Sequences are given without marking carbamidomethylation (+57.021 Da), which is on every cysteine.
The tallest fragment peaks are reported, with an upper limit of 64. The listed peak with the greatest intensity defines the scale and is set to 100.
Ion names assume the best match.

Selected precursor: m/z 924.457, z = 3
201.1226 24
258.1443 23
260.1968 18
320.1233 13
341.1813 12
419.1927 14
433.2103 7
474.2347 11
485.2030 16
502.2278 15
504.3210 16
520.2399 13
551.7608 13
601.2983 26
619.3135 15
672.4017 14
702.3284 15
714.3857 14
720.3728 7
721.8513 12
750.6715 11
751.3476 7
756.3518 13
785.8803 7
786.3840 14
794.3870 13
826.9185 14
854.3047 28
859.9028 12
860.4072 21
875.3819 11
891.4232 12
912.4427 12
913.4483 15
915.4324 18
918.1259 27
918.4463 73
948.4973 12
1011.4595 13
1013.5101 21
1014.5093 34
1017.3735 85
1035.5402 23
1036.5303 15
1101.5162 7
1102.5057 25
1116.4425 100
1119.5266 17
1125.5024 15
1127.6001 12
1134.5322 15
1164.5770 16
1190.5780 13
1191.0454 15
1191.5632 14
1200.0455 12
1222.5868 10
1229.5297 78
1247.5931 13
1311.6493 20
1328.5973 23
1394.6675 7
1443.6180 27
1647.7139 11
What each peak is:
| m/z | ion |
|---|---|
| 260.1968 | y2 |
| 341.1813 | internal PDK |
| 504.3210 | y4 |
| 520.2399 | internal DKFE |
| 551.7608 | b9-NH3(2+) |
| 720.3728 | y12(2+) |
| 721.8513 | b12-NH3(2+) |
| 859.9028 | b14-NH3(2+) |
| 860.4072 | b14-NH3(2+)+i |
| 875.3819 | b7-NH3 |
| 918.1259 | parent-H2O(3+) |
| 918.4463 | parent-NH3(3+) |
| 948.4973 | y8 |
| 1011.4595 | b17-NH3(2+) |
| 1035.5402 | y9 |
| 1101.5162 | b9-H2O |
| 1102.5057 | b9-NH3 |
| 1119.5266 | b9 |
| 1125.5024 | b19-NH3(2+) |
| 1164.5770 | y10 |
| 1311.6493 | y11 |
Hits:
#1 QFDHLNHLNPDKFESTDLDMLIK via the M+1 peak 90%
Calculated monoisotopic mass: 2769.3432 Da; Matched intensity: 30%; Protein match: Nucleobindin-2 (NUCB2, P80303); Residues: 138-160; Protein's organism: Homo sapiens

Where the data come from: Origin (species): Homo sapiens. Proteolysis: trypsin. Fragmentation mode: HCD.